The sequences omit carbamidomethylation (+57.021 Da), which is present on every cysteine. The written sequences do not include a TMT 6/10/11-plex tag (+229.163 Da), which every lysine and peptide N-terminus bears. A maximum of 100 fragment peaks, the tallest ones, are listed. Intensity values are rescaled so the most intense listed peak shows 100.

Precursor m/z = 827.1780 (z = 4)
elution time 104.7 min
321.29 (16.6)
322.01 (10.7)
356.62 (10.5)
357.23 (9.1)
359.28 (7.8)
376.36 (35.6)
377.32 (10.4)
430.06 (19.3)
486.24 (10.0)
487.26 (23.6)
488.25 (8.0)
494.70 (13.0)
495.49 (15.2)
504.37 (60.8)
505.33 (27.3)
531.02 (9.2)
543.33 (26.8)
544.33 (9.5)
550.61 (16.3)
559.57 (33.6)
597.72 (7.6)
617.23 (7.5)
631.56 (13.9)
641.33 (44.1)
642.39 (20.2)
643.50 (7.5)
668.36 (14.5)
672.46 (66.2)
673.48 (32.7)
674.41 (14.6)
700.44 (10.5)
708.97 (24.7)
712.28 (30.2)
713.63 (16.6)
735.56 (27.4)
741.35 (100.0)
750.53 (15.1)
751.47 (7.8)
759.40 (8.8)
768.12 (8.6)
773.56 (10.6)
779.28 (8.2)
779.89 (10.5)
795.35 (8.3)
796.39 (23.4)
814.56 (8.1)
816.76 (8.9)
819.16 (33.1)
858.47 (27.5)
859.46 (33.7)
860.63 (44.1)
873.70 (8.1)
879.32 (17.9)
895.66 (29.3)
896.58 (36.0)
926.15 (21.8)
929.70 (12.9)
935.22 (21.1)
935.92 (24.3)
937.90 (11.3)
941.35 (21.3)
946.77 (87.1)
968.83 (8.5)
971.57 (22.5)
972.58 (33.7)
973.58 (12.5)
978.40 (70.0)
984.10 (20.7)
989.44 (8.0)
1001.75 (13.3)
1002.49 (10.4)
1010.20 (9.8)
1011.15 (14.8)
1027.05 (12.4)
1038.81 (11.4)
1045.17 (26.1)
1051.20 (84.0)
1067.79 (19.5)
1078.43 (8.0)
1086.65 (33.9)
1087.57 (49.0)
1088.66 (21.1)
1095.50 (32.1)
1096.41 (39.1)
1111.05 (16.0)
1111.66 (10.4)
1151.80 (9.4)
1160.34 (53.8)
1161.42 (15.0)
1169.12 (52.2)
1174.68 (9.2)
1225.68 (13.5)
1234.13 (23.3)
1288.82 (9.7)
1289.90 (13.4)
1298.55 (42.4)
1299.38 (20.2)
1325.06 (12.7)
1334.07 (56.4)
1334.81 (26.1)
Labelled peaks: 376.36 y(1) +K; 504.37 y(2) +Q; 641.33 y(3) +H; 321.29 y(3)^2; 559.57 y(7)^2; 617.23 y(8)^2 +D; 895.66 y(11)^2 +AEK; 597.72 y(11)^3; 1010.20 y(13)^2 +QT; 359.28 b(1) +E; 543.33 b(3) +AI; 672.46 b(4) +E; 858.47 b(5) +W; 971.57 b(6) +L; 1086.65 b(7) +D; 1095.50 b(15)^2; 1288.82 b(18)-18^2; 377.32 y(1) iso1; 505.33 y(2) iso1; 544.33 b(3) iso1; 642.39 y(3) iso1; 673.48 b(4) iso1
Peptide candidates:
#1 EAIEWLDSNQTAEKDEFEAHQK | almost certain, 99%
Chemical formula: C137[13C]12H228N33[15N]3O48 | Monoisotopic mass: 3304.6820 Da | Error: +0.3 ppm | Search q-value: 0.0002 | Measured neutral mass: 3304.683 Da

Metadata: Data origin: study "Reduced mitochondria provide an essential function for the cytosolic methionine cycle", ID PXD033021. The sample was obtained from Paratrimastix pyriformis. Sample details: material: cells; tmt channels: differential centrifugation subcellular fractions (LOPIT). Digestion: trypsin. Fragment spectra were generated by CID and measured on Orbitrap Fusion. Fragment m/z values are accurate only to about 0.5.